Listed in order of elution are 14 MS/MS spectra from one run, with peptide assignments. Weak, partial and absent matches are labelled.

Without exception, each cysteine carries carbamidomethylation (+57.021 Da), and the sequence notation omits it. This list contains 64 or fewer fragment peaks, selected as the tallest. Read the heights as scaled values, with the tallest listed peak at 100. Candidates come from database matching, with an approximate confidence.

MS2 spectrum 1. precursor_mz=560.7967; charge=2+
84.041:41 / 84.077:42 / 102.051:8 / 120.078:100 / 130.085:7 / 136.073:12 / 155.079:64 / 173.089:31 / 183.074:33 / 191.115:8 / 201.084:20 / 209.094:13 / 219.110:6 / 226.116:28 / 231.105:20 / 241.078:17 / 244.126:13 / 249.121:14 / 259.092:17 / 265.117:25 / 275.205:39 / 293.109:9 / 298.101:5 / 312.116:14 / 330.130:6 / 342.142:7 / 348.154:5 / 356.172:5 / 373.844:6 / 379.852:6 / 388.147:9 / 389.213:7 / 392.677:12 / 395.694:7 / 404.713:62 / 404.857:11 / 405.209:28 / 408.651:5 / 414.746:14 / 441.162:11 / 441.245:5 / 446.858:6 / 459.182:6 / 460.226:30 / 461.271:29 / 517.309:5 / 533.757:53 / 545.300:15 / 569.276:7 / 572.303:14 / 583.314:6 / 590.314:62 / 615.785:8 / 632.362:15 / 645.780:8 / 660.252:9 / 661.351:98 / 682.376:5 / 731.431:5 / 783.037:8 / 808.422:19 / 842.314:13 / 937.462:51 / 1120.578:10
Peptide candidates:
  YEPVKEEVK (prob. 90%)
Bond coverage: 3 of 8
Residues the ladder does not order: Y1-E2, K5-K9
Labelled peaks:
130.09 y(1)-NH3
244.13 y(4)-NH3++
265.12 a(2)
293.11 b(2)
414.75 y(7)++
632.36 y(5)
731.43 y(6)

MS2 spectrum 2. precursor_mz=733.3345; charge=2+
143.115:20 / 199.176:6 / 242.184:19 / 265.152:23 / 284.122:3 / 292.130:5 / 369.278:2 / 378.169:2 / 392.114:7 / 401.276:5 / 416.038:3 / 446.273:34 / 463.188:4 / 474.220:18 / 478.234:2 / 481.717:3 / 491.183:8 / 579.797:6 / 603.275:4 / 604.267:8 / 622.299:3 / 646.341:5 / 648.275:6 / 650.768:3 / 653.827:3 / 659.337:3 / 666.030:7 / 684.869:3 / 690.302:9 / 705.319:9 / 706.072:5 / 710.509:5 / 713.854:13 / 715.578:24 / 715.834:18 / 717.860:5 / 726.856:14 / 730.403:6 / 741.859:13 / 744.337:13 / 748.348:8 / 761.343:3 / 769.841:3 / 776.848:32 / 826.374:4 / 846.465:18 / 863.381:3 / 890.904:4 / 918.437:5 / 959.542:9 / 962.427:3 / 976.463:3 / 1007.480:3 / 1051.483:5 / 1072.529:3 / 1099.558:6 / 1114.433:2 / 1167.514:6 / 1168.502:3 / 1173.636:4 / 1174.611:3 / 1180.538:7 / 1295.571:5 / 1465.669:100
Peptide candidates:
  GIQCQYLEPDDK (prob. 90%)
Bond coverage: 5 of 11
Residues the ladder does not order: G1-I2, Q5-L7, P9-K12
Labelled peaks:
474.22 y(4)
603.28 y(5)
1007.48 y(8)
1167.51 y(9)
1295.57 y(10)
1465.67 p

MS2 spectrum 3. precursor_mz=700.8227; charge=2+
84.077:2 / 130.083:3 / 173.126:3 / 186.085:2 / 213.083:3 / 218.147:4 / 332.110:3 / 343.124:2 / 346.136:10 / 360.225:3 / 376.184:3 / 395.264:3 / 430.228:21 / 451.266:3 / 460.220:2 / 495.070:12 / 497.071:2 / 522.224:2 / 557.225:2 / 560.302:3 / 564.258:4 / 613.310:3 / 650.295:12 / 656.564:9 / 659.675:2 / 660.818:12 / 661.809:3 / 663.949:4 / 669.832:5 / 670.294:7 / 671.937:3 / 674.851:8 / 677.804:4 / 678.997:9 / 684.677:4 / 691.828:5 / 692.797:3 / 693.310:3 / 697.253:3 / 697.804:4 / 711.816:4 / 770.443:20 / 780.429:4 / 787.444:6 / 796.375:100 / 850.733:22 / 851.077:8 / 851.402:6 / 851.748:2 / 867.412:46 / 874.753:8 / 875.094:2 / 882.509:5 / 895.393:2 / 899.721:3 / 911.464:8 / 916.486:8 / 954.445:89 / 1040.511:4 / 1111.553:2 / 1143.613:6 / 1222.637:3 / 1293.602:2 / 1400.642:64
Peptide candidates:
  SDSAEMETVYLR (prob. 90%)
Bond coverage: 5 of 11
Residues the ladder does not order: S1-S3, E7-V9, Y10-R12
Labelled peaks:
343.12 b(4)-H2O
451.27 y(3)
691.83 p-H2O++
780.43 y(6)
911.46 y(7)
1040.51 y(8)
1111.55 y(9)
1400.64 p

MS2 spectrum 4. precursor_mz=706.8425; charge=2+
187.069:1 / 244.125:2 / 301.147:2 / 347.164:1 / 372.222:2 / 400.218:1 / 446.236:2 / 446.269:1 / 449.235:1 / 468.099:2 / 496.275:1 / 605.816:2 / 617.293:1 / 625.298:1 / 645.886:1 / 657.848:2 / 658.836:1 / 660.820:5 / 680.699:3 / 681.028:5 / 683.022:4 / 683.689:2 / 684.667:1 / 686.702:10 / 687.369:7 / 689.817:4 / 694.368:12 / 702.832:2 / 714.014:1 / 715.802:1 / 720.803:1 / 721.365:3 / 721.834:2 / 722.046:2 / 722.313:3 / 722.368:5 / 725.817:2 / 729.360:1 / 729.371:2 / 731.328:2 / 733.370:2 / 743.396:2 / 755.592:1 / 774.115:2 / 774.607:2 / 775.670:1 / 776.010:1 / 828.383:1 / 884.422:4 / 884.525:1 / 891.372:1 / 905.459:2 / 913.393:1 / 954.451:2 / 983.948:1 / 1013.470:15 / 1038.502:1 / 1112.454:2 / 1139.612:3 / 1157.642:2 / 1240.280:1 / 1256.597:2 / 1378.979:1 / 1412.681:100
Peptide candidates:
  VGSGVEYFQVGDR (prob. 90%)
Bond coverage: 8 of 12
Residues the ladder does not order: V1-G2, F8-Q9, G11-R13
Labelled peaks:
244.13 b(3)
301.15 b(4)
347.16 y(3)
372.22 a(5)
400.22 b(5)
446.24 y(4)
721.37 y(6)
884.42 y(7)
1013.47 y(8)
1256.60 y(11)
1412.68 p

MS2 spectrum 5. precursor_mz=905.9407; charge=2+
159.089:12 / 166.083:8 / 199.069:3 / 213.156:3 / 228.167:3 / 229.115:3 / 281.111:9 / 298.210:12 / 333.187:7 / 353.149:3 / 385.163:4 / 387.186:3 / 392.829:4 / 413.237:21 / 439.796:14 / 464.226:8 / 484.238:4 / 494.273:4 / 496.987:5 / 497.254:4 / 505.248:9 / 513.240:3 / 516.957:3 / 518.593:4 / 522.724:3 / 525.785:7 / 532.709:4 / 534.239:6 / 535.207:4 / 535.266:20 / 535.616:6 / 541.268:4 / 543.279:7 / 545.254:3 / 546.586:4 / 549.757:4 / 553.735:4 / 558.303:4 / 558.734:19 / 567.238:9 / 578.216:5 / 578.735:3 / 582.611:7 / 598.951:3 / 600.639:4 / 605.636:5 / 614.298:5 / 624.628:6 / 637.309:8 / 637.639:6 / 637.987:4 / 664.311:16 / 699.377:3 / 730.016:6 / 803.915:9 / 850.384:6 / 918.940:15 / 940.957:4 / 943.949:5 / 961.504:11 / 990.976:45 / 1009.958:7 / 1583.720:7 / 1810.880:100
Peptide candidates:
  VKPGTEVSYWEAMGTR (prob. 90%)
Bond coverage: 6 of 15
Residues the ladder does not order: V1-K2, P3-Y9, G14-R16
Labelled peaks:
228.17 b(2)
333.19 y(3)
464.23 y(4)
535.27 y(5)
664.31 y(6)
850.38 y(7)
961.50 b(9)
1583.72 y(14)
1810.88 p

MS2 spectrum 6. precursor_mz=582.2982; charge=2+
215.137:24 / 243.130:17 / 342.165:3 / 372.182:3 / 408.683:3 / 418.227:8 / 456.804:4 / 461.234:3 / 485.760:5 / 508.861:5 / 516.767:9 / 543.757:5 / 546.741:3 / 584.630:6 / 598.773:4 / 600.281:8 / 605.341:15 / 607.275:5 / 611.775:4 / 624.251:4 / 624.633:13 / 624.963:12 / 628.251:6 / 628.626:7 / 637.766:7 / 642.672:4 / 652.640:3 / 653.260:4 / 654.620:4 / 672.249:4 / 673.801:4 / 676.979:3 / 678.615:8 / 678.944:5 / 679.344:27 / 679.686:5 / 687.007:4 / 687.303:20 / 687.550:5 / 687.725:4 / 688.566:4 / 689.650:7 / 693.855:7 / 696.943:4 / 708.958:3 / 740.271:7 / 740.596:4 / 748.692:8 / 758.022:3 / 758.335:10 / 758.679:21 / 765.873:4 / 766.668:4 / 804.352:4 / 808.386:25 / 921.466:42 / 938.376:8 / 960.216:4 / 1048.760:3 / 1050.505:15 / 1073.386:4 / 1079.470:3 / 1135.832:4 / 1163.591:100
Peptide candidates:
  LEIENFGVDK (prob. 99%)
Bond coverage: 5 of 9
Residues the ladder does not order: N5-F6, G7-K10
Labelled peaks:
215.14 a(2)
243.13 b(2)
418.23 y(4)
461.23 y(8)++
679.34 y(6)
808.39 y(7)
921.47 y(8)
1050.51 y(9)
1163.59 p

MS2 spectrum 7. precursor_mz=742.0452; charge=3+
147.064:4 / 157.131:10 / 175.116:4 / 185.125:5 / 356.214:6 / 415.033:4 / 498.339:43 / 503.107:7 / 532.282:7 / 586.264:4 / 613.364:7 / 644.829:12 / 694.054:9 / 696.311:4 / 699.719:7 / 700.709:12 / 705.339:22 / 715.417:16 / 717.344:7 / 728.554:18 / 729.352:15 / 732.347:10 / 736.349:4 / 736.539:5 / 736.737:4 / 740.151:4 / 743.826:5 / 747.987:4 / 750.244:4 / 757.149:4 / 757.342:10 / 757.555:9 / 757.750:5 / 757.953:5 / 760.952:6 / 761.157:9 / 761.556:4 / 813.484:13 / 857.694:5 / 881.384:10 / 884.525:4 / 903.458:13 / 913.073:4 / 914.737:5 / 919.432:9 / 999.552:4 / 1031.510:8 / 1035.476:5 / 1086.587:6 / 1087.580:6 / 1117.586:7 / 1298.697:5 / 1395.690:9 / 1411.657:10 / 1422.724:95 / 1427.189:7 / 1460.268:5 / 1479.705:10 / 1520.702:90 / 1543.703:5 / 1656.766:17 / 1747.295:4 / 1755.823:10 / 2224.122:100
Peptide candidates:
  IIEIVGIDEQADGGTHVSNTR (prob. 90%)
Bond coverage: 5 of 20
Residues the ladder does not order: I1-E3, G6-I7, D8-T20
Labelled peaks:
175.12 y(1)
356.21 b(3)
743.83 y(14)++
1656.77 y(16)
1755.82 y(17)
2224.12 p

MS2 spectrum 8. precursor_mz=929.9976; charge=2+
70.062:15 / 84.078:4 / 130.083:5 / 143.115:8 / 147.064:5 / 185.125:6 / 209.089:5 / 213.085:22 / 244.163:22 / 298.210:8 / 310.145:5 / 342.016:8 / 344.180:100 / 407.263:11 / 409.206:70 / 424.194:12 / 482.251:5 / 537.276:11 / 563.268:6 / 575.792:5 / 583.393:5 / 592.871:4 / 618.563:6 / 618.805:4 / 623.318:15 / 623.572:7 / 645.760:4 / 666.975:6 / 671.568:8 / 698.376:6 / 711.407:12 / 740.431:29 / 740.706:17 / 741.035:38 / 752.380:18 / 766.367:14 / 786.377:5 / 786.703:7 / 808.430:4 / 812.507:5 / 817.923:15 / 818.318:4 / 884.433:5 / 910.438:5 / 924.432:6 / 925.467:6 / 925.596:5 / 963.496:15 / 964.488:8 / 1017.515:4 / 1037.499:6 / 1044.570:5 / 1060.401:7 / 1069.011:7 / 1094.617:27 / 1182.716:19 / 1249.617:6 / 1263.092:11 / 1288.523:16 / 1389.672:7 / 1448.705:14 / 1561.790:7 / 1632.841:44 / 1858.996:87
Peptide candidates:
  LIALAQSMGIETSGKDPK (prob. 90%)
Bond coverage: 5 of 17
Residues the ladder does not order: A5-Q6, S7-D16, P17-K18
Labelled peaks:
244.16 y(2)
298.21 b(3)
808.43 b(16)++
1249.62 y(12)
1448.71 y(14)
1561.79 y(15)
1632.84 y(16)
1859.00 p

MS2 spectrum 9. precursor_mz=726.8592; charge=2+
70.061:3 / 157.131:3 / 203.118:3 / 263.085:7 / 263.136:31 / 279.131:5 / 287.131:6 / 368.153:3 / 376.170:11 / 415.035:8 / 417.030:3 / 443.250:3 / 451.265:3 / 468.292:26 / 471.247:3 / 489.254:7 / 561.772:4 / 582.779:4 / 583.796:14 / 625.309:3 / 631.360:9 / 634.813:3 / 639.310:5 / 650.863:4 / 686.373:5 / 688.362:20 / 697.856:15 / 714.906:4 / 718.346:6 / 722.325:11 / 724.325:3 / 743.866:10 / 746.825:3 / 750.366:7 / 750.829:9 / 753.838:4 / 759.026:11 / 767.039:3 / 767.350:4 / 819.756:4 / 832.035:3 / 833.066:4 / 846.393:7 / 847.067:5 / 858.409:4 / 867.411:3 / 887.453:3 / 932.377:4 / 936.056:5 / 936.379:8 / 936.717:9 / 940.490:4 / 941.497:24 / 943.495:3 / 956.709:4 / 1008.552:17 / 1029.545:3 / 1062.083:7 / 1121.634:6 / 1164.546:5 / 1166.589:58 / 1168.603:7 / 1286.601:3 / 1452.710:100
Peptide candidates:
  NATPELDFNIYR (prob. 90%)
Bond coverage: 3 of 11
Residues the ladder does not order: N1-T3, P4-E5, L6-N9, I10-R12
Labelled peaks:
287.13 b(3)
451.27 y(3)
583.80 y(9)++
625.31 y(10)-H2O++
718.35 p-NH3++
724.33 b(7)-NH3
940.49 y(7)
1166.59 y(9)
1452.71 p

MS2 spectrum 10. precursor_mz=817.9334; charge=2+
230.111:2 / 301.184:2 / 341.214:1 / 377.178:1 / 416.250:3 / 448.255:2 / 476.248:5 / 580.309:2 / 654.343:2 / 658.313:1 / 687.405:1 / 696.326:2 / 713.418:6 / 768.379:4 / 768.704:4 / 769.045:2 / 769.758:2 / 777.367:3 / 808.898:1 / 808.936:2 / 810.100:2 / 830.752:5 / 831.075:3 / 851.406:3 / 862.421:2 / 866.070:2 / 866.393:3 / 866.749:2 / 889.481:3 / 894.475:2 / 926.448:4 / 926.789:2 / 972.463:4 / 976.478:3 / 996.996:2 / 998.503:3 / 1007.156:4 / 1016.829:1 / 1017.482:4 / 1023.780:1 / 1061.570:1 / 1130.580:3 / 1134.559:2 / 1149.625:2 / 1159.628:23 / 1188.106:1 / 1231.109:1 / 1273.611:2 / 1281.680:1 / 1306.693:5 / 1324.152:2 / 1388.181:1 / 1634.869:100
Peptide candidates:
  TGAVFPSLDIGELTSK (prob. 60%)
Labelled peaks:
230.11 b(3)
448.26 a(5)
476.25 b(5)
580.31 y(11)++
808.94 p-H2O++
1159.63 y(11)
1306.69 y(12)

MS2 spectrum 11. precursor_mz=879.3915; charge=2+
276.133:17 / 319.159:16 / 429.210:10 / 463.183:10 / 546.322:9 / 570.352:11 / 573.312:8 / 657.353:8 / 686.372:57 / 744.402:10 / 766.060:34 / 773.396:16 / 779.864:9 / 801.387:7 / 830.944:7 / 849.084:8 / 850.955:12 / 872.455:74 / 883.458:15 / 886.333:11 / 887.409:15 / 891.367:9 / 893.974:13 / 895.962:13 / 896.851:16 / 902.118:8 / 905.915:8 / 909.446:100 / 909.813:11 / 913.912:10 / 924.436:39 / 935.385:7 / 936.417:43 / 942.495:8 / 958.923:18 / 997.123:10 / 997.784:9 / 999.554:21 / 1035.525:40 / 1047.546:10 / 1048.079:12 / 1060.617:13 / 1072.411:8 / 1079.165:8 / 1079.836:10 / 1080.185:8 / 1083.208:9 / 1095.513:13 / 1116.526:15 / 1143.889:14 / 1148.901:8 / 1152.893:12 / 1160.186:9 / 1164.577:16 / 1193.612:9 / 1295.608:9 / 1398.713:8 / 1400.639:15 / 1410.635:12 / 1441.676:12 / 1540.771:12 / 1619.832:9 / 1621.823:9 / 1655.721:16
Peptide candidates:
  EAFDMEYWPLEEAK (prob. 90%)
Bond coverage: 6 of 13
Residues the ladder does not order: E1-F3, P9-K14
Labelled peaks:
463.18 b(4)
686.37 y(6)
872.46 y(7)
886.33 b(7)
1035.53 y(8)
1072.41 b(8)
1164.58 y(9)
1295.61 y(10)
1410.64 y(11)

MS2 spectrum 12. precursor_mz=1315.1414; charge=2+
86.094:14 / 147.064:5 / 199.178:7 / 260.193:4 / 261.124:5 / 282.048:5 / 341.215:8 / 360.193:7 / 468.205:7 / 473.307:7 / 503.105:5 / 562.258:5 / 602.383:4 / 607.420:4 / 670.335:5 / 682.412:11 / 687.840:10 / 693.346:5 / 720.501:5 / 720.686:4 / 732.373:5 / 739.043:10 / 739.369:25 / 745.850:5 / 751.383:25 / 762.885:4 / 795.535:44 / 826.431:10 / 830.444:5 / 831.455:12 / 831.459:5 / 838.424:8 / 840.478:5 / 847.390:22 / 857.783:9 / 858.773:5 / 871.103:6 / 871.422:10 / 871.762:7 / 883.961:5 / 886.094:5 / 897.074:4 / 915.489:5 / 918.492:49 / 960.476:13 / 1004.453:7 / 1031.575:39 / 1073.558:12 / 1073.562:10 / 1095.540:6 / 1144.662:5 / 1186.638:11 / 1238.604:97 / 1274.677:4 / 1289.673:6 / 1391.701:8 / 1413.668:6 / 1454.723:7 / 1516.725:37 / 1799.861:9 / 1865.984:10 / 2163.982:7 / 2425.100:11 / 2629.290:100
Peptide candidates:
  IINFGVGEPDFTTPAGEINYAFEK (prob. 60%)
Labelled peaks:
86.09 immonium L/I
199.18 a(2)
341.22 b(3)
670.34 y(12)++
830.44 b(8)
1238.60 y(11)
1391.70 b(13)
1799.86 y(16)
2629.29 p

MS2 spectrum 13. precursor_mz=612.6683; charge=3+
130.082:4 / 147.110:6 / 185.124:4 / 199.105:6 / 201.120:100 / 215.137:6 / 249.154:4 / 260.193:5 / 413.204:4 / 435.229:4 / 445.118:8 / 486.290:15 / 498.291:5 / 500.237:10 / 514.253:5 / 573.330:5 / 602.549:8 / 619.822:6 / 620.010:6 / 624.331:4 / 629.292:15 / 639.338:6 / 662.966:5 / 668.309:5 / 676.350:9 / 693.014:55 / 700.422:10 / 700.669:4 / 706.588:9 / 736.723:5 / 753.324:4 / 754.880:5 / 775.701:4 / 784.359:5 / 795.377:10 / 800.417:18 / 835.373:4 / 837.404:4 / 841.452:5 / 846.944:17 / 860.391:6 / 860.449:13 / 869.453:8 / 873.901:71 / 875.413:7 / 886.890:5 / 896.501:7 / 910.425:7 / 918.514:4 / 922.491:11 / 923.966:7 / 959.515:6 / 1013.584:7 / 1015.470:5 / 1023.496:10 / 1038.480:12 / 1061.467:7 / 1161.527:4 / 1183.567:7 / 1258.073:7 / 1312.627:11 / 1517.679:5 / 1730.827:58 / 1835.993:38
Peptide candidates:
  KYPAGFMDLITIPELK (prob. 90%)
Bond coverage: 6 of 15
Residues the ladder does not order: K1-M7, T11-I12, P13-E14, L15-K16
Labelled peaks:
260.19 y(2)
486.29 y(4)
700.42 y(6)
795.38 b(7)
910.43 b(8)
1023.50 b(9)
1835.99 p

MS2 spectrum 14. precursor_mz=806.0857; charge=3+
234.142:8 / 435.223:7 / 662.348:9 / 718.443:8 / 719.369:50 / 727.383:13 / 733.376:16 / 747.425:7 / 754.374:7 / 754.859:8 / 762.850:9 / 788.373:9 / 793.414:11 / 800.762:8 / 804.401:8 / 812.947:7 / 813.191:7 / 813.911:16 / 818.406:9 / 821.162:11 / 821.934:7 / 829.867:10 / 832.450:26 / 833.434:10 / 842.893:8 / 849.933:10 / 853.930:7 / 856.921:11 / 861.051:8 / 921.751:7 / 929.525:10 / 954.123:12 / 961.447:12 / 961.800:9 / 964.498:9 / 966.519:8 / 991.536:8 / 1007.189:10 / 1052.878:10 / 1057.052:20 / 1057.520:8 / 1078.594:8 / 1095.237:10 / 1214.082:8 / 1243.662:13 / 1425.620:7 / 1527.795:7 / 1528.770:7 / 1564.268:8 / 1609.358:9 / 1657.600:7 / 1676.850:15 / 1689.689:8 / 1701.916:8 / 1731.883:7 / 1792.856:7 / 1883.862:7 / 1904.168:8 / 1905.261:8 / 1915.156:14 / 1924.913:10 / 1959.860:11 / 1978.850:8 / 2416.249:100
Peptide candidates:
  GVANLVNIFDPEAIMIGGGLSNSK (prob. 90%)
Bond coverage: 6 of 23
Residues the ladder does not order: G1-I8, F9-M15, G18-L20, S21-N22, S23-K24
Labelled peaks:
234.14 y(2)
435.22 y(4)
662.35 y(7)
719.37 y(8)
818.41 y(16)++
832.45 y(9)
1731.88 y(17)-NH3
2416.25 p

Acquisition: The biological material was derived from Cuniculiplasma divulgatum. Sample conditions: strain: S5 (JCM 30642T); material: cells; medium: modified DSMZ medium 88. Digestion of the proteins employed trypsin.